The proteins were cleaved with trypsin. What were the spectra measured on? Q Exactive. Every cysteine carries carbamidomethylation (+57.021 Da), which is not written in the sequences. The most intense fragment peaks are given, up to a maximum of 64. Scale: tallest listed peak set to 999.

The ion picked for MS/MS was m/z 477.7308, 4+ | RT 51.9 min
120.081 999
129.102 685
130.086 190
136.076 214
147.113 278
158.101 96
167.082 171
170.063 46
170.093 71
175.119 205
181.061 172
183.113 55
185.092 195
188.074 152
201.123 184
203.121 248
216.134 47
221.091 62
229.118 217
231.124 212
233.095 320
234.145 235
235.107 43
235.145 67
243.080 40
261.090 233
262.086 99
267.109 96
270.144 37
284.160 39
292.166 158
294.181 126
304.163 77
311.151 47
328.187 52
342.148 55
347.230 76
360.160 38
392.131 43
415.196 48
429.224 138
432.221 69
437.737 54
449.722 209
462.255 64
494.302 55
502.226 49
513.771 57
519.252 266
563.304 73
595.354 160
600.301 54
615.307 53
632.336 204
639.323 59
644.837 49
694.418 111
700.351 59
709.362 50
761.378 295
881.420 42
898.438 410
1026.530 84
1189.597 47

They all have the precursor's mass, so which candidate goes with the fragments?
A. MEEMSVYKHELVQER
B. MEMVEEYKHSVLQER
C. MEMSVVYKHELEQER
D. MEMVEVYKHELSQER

Answer D: MEMVEVYKHELSQER.

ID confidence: confident, 99%
Fragment ions:
y7	898.438
a2	233.095
y6	761.378
y4	519.252
b2	261.090
imm. Y	136.076
y7++	449.722
y1	175.119
y5	632.336
int(YKH)	429.224
y8	1026.530
y2	304.163
y3	432.221
y11-H2O++	700.351
y8++	513.771
int(EMV-H2O)	342.148
y5-NH3	615.307
int(VEV)	328.187
y11++	709.362
y4-NH3	502.226
y10++	644.837
y3-NH3	415.196
y9	1189.597
b3	392.131
y7-NH3	881.420
b2-H2O	243.080
int(EMV)	360.160